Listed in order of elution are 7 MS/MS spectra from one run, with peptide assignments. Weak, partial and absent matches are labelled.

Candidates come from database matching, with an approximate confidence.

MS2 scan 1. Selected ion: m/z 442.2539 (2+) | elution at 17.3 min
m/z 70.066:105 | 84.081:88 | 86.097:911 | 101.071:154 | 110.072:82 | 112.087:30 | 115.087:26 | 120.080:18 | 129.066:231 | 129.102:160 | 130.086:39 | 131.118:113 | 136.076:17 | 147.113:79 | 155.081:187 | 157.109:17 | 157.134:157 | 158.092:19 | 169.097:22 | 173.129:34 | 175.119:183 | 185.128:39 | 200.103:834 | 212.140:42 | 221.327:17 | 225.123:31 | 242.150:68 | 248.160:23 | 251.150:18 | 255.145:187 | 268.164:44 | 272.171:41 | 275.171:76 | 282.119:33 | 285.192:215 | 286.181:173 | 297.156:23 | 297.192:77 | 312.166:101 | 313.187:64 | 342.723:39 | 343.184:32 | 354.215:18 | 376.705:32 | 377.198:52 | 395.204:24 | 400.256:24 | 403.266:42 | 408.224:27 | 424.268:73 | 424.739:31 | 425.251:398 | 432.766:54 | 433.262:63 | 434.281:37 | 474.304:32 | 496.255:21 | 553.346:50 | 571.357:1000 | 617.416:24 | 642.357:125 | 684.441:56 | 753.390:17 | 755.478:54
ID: LQSGHLTK
Assignment confidence: 90%
Other contenders: none found
Calculated monoisotopic mass: 882.4923 Da
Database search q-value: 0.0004
Measured neutral mass: 882.493 Da
Fragment annotation:
m/z 70.066:105 <none> | 84.081:88 <immonium K-NH3> | 86.097:911 <immonium L/I> | 101.071:154 <immonium Q> | 110.072:82 <immonium H> | 112.087:30 <none> | 115.087:26 <none> | 120.080:18 <none> | 129.066:231 <none> | 129.102:160 <y1-H2O> | 130.086:39 <y1-NH3> | 131.118:113 <none> | 136.076:17 <none> | 147.113:79 <y1> | 155.081:187 <none> | 157.109:17 <none> | 157.134:157 <none> | 158.092:19 <none> | 169.097:22 <none> | 173.129:34 <none> | 175.119:183 <none> | 185.128:39 <none> | 200.103:834 <none> | 212.140:42 <none> | 221.327:17 <none> | 225.123:31 <b2-NH3> | 242.150:68 <b2> | 248.160:23 <y2> | 251.150:18 <none> | 255.145:187 <none> | 268.164:44 <none> | 272.171:41 <none> | 275.171:76 <none> | 282.119:33 <SGH internal> | 285.192:215 <none> | 286.181:173 <none> | 297.156:23 <none> | 297.192:77 <none> | 312.166:101 <none> | 313.187:64 <none> | 342.723:39 <none> | 343.184:32 <none> | 354.215:18 <none> | 376.705:32 <y7-H2O++> | 377.198:52 <y7-NH3++> | 395.204:24 <SGHL internal> | 400.256:24 <none> | 403.266:42 <none> | 408.224:27 <none> | 424.268:73 <none> | 424.739:31 <none> | 425.251:398 <none> | 432.766:54 <none> | 433.262:63 <none> | 434.281:37 <none> | 474.304:32 <none> | 496.255:21 <none> | 553.346:50 <none> | 571.357:1000 <none> | 617.416:24 <none> | 642.357:125 <y6> | 684.441:56 <none> | 753.390:17 <y7-NH3> | 755.478:54 <none>

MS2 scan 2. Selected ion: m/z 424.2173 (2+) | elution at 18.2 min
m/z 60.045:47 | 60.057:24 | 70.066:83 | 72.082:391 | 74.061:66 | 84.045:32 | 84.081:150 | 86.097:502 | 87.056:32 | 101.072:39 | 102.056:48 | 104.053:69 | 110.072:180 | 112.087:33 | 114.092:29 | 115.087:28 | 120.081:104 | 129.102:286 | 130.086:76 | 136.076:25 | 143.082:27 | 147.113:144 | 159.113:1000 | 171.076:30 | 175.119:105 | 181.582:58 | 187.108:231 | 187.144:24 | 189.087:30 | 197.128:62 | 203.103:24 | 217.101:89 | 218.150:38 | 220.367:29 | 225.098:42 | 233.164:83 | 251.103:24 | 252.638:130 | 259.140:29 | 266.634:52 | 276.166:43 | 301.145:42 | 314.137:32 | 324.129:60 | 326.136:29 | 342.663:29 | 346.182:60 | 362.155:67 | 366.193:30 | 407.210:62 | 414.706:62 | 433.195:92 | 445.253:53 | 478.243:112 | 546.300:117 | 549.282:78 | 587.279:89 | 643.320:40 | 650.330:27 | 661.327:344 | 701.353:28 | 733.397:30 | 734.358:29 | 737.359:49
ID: SVDTVNGR
Assignment confidence: 99%
Other contenders: none found
Calculated monoisotopic mass: 846.4195 Da
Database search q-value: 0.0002
Measured neutral mass: 846.420 Da
Fragment annotation:
m/z 60.045:47 <a1> | 60.057:24 <none> | 70.066:83 <none> | 72.082:391 <immonium V> | 74.061:66 <immonium T> | 84.045:32 <none> | 84.081:150 <none> | 86.097:502 <none> | 87.056:32 <immonium N> | 101.072:39 <none> | 102.056:48 <none> | 104.053:69 <none> | 110.072:180 <none> | 112.087:33 <immonium R-NH3> | 114.092:29 <none> | 115.087:28 <none> | 120.081:104 <none> | 129.102:286 <none> | 130.086:76 <none> | 136.076:25 <none> | 143.082:27 <none> | 147.113:144 <none> | 159.113:1000 <a2> | 171.076:30 <none> | 175.119:105 <y1> | 181.582:58 <none> | 187.108:231 <b2> | 187.144:24 <none> | 189.087:30 <none> | 197.128:62 <none> | 203.103:24 <none> | 217.101:89 <none> | 218.150:38 <none> | 220.367:29 <none> | 225.098:42 <none> | 233.164:83 <none> | 251.103:24 <none> | 252.638:130 <none> | 259.140:29 <none> | 266.634:52 <none> | 276.166:43 <none> | 301.145:42 <none> | 314.137:32 <none> | 324.129:60 <none> | 326.136:29 <none> | 342.663:29 <none> | 346.182:60 <y3> | 362.155:67 <none> | 366.193:30 <none> | 407.210:62 <none> | 414.706:62 <none> | 433.195:92 <none> | 445.253:53 <y4> | 478.243:112 <none> | 546.300:117 <y5> | 549.282:78 <none> | 587.279:89 <none> | 643.320:40 <y6-H2O> | 650.330:27 <none> | 661.327:344 <y6> | 701.353:28 <none> | 733.397:30 <none> | 734.358:29 <none> | 737.359:49 <none>
Probable second peptide in the scan: HSHAVSTAAMTR, charge 3, m/z 423.54; its peaks: 225.098 (b2), 276.166 (y2), 362.155 (b3), 407.210 (y3), 433.195 (b4), 478.243 (y4), 549.282 (y5), 650.330 (y6), 737.359 (y7)

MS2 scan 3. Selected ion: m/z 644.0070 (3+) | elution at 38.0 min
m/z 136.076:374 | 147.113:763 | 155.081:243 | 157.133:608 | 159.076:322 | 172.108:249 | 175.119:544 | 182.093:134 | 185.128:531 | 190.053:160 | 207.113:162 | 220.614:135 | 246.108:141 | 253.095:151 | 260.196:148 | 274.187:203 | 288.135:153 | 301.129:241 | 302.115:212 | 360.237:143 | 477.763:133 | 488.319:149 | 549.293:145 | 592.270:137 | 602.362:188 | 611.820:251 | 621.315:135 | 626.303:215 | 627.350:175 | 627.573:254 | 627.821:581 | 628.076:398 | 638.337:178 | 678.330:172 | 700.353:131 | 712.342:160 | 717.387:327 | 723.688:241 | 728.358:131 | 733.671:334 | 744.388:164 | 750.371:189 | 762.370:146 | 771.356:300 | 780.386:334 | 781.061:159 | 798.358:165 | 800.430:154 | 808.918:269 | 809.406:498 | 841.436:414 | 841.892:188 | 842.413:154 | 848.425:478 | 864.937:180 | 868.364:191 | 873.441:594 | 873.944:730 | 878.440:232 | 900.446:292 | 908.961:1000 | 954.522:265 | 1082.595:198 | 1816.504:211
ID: IAELREELQMDQQAKK
Assignment confidence: 99%
Other contenders: none found
Calculated monoisotopic mass: 1928.9990 Da
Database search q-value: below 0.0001
Measured neutral mass: 1928.999 Da
Fragment annotation:
m/z 136.076:374 <none> | 147.113:763 <y1> | 155.081:243 <none> | 157.133:608 <a2> | 159.076:322 <none> | 172.108:249 <none> | 175.119:544 <none> | 182.093:134 <none> | 185.128:531 <b2> | 190.053:160 <none> | 207.113:162 <none> | 220.614:135 <none> | 246.108:141 <none> | 253.095:151 <none> | 260.196:148 <none> | 274.187:203 <none> | 288.135:153 <none> | 301.129:241 <none> | 302.115:212 <none> | 360.237:143 <none> | 477.763:133 <b8++> | 488.319:149 <none> | 549.293:145 <none> | 592.270:137 <none> | 602.362:188 <y5> | 611.820:251 <none> | 621.315:135 <none> | 626.303:215 <none> | 627.350:175 <none> | 627.573:254 <none> | 627.821:581 <none> | 628.076:398 <none> | 638.337:178 <p-NH3+++> | 678.330:172 <none> | 700.353:131 <y6-NH3> | 712.342:160 <none> | 717.387:327 <y6> | 723.688:241 <none> | 728.358:131 <none> | 733.671:334 <none> | 744.388:164 <none> | 750.371:189 <none> | 762.370:146 <none> | 771.356:300 <none> | 780.386:334 <none> | 781.061:159 <none> | 798.358:165 <none> | 800.430:154 <none> | 808.918:269 <y13++> | 809.406:498 <none> | 841.436:414 <b7> | 841.892:188 <none> | 842.413:154 <none> | 848.425:478 <y7> | 864.937:180 <y14-NH3++> | 868.364:191 <none> | 873.441:594 <y14++> | 873.944:730 <y14++ M+1> | 878.440:232 <none> | 900.446:292 <y15-NH3++> | 908.961:1000 <y15++> | 954.522:265 <b8> | 1082.595:198 <none> | 1816.504:211 <none>

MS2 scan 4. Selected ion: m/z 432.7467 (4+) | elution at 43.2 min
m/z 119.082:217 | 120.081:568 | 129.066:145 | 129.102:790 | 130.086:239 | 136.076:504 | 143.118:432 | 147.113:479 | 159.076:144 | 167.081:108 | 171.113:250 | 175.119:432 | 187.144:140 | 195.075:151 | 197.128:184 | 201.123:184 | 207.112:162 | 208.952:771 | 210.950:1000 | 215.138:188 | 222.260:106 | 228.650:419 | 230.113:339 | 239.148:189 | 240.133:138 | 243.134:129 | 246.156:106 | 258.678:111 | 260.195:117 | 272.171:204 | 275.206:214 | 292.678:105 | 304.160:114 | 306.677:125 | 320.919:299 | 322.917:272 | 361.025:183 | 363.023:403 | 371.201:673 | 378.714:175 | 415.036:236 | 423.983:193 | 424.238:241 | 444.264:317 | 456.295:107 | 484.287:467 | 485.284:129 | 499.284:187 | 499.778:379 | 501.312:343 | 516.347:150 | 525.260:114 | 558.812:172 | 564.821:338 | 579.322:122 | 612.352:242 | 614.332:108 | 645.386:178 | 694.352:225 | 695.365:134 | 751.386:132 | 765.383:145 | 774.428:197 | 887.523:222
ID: VRDLQTQLEELQKK
Assignment confidence: 99%
Other contenders: none found
Calculated monoisotopic mass: 1726.9577 Da
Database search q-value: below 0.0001
Measured neutral mass: 1726.958 Da
Fragment annotation:
m/z 119.082:217 <none> | 120.081:568 <b2-NH3++> | 129.066:145 <none> | 129.102:790 <y1-H2O> | 130.086:239 <y1-NH3> | 136.076:504 <none> | 143.118:432 <none> | 147.113:479 <y1> | 159.076:144 <none> | 167.081:108 <none> | 171.113:250 <none> | 175.119:432 <none> | 187.144:140 <none> | 195.075:151 <none> | 197.128:184 <none> | 201.123:184 <none> | 207.112:162 <none> | 208.952:771 <none> | 210.950:1000 <none> | 215.138:188 <none> | 222.260:106 <none> | 228.650:419 <none> | 230.113:339 <none> | 239.148:189 <b2-NH3> | 240.133:138 <none> | 243.134:129 <none> | 246.156:106 <none> | 258.678:111 <y4++> | 260.195:117 <none> | 272.171:204 <none> | 275.206:214 <y2> | 292.678:105 <none> | 304.160:114 <none> | 306.677:125 <b5++> | 320.919:299 <none> | 322.917:272 <none> | 361.025:183 <none> | 363.023:403 <none> | 371.201:673 <b3> | 378.714:175 <y6-H2O++> | 415.036:236 <none> | 423.983:193 <none> | 424.238:241 <none> | 444.264:317 <y7++> | 456.295:107 <a4> | 484.287:467 <b4> | 485.284:129 <none> | 499.284:187 <y8-H2O++> | 499.778:379 <y8-NH3++> | 501.312:343 <none> | 516.347:150 <y4> | 525.260:114 <none> | 558.812:172 <y9++> | 564.821:338 <none> | 579.322:122 <none> | 612.352:242 <b5> | 614.332:108 <y10-NH3++> | 645.386:178 <y5> | 694.352:225 <none> | 695.365:134 <none> | 751.386:132 <none> | 765.383:145 <none> | 774.428:197 <y6> | 887.523:222 <y7>

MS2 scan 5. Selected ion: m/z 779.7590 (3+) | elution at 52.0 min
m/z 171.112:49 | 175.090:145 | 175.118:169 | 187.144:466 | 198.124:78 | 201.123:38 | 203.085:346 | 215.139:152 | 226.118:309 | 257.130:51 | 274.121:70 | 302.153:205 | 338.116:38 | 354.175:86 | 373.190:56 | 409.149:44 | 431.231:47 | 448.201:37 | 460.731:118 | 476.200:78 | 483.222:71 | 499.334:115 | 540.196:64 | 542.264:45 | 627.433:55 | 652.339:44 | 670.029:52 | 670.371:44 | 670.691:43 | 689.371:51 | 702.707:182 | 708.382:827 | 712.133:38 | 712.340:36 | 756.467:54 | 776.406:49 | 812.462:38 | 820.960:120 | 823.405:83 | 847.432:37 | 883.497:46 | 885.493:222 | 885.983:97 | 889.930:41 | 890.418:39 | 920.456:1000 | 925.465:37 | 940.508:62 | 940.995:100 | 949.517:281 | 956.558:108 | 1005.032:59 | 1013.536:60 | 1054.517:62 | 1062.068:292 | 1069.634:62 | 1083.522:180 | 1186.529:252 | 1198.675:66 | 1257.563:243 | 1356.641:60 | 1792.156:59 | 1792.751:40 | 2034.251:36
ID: TLPQQESLEIELAEEKPVKR
Assignment confidence: 99%
Other contenders: none found
Calculated monoisotopic mass: 2336.2587 Da
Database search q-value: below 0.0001
Measured neutral mass: 2336.255 Da
Fragment annotation:
m/z 171.112:49 <none> | 175.090:145 <none> | 175.118:169 <y1> | 187.144:466 <a2> | 198.124:78 <none> | 201.123:38 <none> | 203.085:346 <none> | 215.139:152 <b2> | 226.118:309 <none> | 257.130:51 <none> | 274.121:70 <none> | 302.153:205 <none> | 338.116:38 <none> | 354.175:86 <PQQ internal> | 373.190:56 <none> | 409.149:44 <none> | 431.231:47 <none> | 448.201:37 <none> | 460.731:118 <none> | 476.200:78 <none> | 483.222:71 <PQQE internal> | 499.334:115 <y4> | 540.196:64 <none> | 542.264:45 <none> | 627.433:55 <y5> | 652.339:44 <none> | 670.029:52 <none> | 670.371:44 <none> | 670.691:43 <none> | 689.371:51 <none> | 702.707:182 <none> | 708.382:827 <y18+++> | 712.133:38 <none> | 712.340:36 <none> | 756.467:54 <y6> | 776.406:49 <none> | 812.462:38 <y14-NH3++> | 820.960:120 <y14++> | 823.405:83 <none> | 847.432:37 <none> | 883.497:46 <none> | 885.493:222 <y15++> | 885.983:97 <none> | 889.930:41 <none> | 890.418:39 <none> | 920.456:1000 <none> | 925.465:37 <none> | 940.508:62 <y16-H2O++> | 940.995:100 <y16-NH3++> | 949.517:281 <y16++> | 956.558:108 <y8> | 1005.032:59 <y17-NH3++> | 1013.536:60 <y17++> | 1054.517:62 <none> | 1062.068:292 <y18++> | 1069.634:62 <y9> | 1083.522:180 <none> | 1186.529:252 <none> | 1198.675:66 <y10> | 1257.563:243 <none> | 1356.641:60 <none> | 1792.156:59 <none> | 1792.751:40 <none> | 2034.251:36 <none>
Probable second peptide in the scan: AMVACYPGNGTGYVR, charge 2, m/z 779.86; its peaks: 203.085 (b2), 302.153 (b3), 373.190 (b4), 476.200 (b5), 652.339 (y6), 823.405 (y8), 920.456 (y9), 1083.522 (y10), 1186.529 (y11), 1257.563 (y12), 1356.641 (y13)

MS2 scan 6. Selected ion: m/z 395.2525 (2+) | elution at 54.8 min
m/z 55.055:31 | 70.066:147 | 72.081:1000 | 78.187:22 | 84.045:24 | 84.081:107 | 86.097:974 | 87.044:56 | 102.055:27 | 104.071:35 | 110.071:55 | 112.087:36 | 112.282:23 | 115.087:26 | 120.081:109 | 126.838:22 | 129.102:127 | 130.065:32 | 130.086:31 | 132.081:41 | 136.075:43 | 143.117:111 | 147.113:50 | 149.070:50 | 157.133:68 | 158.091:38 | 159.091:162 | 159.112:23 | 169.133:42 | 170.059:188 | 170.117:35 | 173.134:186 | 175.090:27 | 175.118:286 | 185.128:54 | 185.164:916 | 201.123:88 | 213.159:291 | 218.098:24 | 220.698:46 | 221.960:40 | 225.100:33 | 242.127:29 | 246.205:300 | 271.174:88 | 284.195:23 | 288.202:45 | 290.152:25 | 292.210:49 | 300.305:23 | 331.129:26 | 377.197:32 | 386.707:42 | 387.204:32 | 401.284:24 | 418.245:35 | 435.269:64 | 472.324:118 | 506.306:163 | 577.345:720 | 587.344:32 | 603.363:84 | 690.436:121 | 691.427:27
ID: VLAAFLR
Assignment confidence: 95%
Other contenders: none found
Calculated monoisotopic mass: 788.4909 Da
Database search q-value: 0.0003
Measured neutral mass: 788.490 Da
Fragment annotation:
m/z 55.055:31 <none> | 70.066:147 <none> | 72.081:1000 <immonium V> | 78.187:22 <none> | 84.045:24 <none> | 84.081:107 <none> | 86.097:974 <immonium L/I> | 87.044:56 <none> | 102.055:27 <none> | 104.071:35 <none> | 110.071:55 <none> | 112.087:36 <immonium R-NH3> | 112.282:23 <none> | 115.087:26 <none> | 120.081:109 <immonium F> | 126.838:22 <none> | 129.102:127 <none> | 130.065:32 <none> | 130.086:31 <none> | 132.081:41 <none> | 136.075:43 <none> | 143.117:111 <none> | 147.113:50 <none> | 149.070:50 <none> | 157.133:68 <LA-CO internal> | 158.091:38 <y1-NH3> | 159.091:162 <none> | 159.112:23 <none> | 169.133:42 <none> | 170.059:188 <none> | 170.117:35 <none> | 173.134:186 <none> | 175.090:27 <none> | 175.118:286 <y1> | 185.128:54 <LA internal> | 185.164:916 <a2> | 201.123:88 <none> | 213.159:291 <b2> | 218.098:24 <none> | 220.698:46 <none> | 221.960:40 <none> | 225.100:33 <none> | 242.127:29 <none> | 246.205:300 <none> | 271.174:88 <y2-NH3> | 284.195:23 <b3> | 288.202:45 <y2> | 290.152:25 <none> | 292.210:49 <none> | 300.305:23 <none> | 331.129:26 <none> | 377.197:32 <none> | 386.707:42 <none> | 387.204:32 <none> | 401.284:24 <none> | 418.245:35 <y3-NH3> | 435.269:64 <y3> | 472.324:118 <none> | 506.306:163 <y4> | 577.345:720 <y5> | 587.344:32 <none> | 603.363:84 <none> | 690.436:121 <none> | 691.427:27 <none>

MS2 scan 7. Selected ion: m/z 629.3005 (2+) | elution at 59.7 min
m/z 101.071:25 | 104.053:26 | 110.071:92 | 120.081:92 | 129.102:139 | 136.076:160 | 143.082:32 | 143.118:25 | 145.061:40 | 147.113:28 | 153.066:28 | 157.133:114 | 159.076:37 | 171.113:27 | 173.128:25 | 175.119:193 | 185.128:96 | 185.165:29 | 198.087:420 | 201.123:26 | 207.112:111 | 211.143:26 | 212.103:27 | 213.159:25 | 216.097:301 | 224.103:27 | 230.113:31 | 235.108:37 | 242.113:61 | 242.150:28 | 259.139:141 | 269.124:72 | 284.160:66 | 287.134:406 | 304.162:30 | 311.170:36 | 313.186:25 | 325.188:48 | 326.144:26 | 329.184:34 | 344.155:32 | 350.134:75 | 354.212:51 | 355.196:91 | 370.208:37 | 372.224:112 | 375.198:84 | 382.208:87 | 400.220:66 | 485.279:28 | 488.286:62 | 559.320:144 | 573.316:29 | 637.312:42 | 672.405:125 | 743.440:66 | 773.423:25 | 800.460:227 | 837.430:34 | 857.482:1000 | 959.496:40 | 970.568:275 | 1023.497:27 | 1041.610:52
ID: AYDASLAM[Oxidation]LMR
Assignment confidence: 60%
Other contenders: AYDASLAMLM[Oxidation]R (confidence 25%)
Measured neutral mass: 1256.586 Da
Fragment annotation (first sequence):
m/z 101.071:25 <none> | 104.053:26 <immonium M> | 110.071:92 <none> | 120.081:92 <none> | 129.102:139 <none> | 136.076:160 <immonium Y> | 143.082:32 <none> | 143.118:25 <none> | 145.061:40 <none> | 147.113:28 <none> | 153.066:28 <none> | 157.133:114 <none> | 159.076:37 <none> | 171.113:27 <none> | 173.128:25 <none> | 175.119:193 <y1> | 185.128:96 <none> | 185.165:29 <none> | 198.087:420 <none> | 201.123:26 <none> | 207.112:111 <a2> | 211.143:26 <none> | 212.103:27 <none> | 213.159:25 <none> | 216.097:301 <none> | 224.103:27 <none> | 230.113:31 <none> | 235.108:37 <b2> | 242.113:61 <none> | 242.150:28 <none> | 259.139:141 <none> | 269.124:72 <none> | 284.160:66 <none> | 287.134:406 <none> | 304.162:30 <none> | 311.170:36 <none> | 313.186:25 <none> | 325.188:48 <none> | 326.144:26 <none> | 329.184:34 <none> | 344.155:32 <none> | 350.134:75 <b3> | 354.212:51 <none> | 355.196:91 <none> | 370.208:37 <none> | 372.224:112 <none> | 375.198:84 <none> | 382.208:87 <none> | 400.220:66 <none> | 485.279:28 <none> | 488.286:62 <none> | 559.320:144 <none> | 573.316:29 <y5-CH4SO> | 637.312:42 <y5> | 672.405:125 <none> | 743.440:66 <none> | 773.423:25 <none> | 800.460:227 <none> | 837.430:34 <y7> | 857.482:1000 <none> | 959.496:40 <y9-CH4SO> | 970.568:275 <none> | 1023.497:27 <y9> | 1041.610:52 <none>

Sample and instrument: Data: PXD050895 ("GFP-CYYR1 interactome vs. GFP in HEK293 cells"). The analysed material came from Homo sapiens. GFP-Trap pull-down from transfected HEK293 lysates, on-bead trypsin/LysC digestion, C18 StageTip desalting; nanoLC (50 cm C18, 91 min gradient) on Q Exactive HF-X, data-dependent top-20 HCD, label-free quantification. Proteolysis: trypsin. These are HCD spectra acquired on Q Exactive HF-X.